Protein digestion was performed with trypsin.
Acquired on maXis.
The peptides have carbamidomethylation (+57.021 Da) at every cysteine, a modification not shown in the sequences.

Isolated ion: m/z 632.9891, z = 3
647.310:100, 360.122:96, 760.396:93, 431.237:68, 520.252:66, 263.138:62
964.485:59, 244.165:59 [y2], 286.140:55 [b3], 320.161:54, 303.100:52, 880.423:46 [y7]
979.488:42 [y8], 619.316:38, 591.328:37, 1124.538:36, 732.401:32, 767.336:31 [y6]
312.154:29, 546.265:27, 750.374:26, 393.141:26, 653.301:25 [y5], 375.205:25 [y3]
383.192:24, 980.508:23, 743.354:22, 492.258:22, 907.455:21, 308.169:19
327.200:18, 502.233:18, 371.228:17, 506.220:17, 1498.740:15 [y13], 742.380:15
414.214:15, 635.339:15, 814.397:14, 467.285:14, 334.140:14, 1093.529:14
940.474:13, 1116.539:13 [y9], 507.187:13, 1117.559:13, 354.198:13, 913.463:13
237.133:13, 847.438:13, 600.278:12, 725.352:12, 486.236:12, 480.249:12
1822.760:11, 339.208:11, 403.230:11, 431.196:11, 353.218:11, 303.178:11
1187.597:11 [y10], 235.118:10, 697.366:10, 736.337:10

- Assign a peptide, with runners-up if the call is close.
  GIDIPDVAHVINYDMPK [almost certain]

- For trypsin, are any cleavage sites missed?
  None present.

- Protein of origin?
  DEAD-box ATP-dependent RNA helicase 21 (RH21, P93008), residues 639 to 655 (not unique: other genes encoding it, 1).

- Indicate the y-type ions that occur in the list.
  y2, y3, y5, y6, y7, y8, y9, y10 and y13.